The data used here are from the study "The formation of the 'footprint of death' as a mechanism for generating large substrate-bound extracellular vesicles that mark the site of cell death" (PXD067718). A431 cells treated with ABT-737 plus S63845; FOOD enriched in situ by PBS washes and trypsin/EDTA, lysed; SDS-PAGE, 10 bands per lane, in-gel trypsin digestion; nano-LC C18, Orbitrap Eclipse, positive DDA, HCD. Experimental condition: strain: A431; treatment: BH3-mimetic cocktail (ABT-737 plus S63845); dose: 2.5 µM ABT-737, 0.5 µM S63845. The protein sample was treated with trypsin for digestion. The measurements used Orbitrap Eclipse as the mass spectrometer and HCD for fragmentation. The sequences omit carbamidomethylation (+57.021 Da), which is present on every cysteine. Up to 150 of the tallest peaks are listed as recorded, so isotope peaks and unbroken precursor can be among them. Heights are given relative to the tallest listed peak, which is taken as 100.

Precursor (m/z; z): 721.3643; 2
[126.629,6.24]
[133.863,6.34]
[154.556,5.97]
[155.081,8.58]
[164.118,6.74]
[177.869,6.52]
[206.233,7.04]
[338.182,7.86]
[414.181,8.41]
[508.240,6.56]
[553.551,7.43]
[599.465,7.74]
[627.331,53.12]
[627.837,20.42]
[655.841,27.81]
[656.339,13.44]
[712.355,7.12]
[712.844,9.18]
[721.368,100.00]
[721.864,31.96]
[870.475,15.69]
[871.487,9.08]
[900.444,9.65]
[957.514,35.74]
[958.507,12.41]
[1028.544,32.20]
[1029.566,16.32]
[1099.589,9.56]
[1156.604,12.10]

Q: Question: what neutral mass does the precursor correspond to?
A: 1440.714 Da, the result of (m/z minus 1.00728) times 2.

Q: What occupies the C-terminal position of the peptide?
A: Lysine, written K.

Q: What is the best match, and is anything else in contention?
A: MGPGAASGGERPNLK
Certainty: 99%

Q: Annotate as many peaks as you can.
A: 155.08 internal-GP | 414.18 b5 | 627.33 y13++ | 627.84 y13++ 13C | 655.84 y14++ | 656.34 y14++ 13C | 712.36 p-H2O++ | 712.84 p-NH3++ | 870.48 y8 | 957.51 y9 | 1028.54 y10 | 1099.59 y11 | 1156.60 y12

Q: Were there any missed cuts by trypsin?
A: None.

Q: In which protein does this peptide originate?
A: Ras-related protein Rab-1B (RAB1B, Q9H0U4), residues 173 to 187; it is shared, with other genes numbering 1.

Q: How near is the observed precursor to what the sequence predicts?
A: -0.2 ppm, based on a calculated m/z of 721.3644.

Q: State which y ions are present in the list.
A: y8, y9, y10, y11, y12, y13 and y14.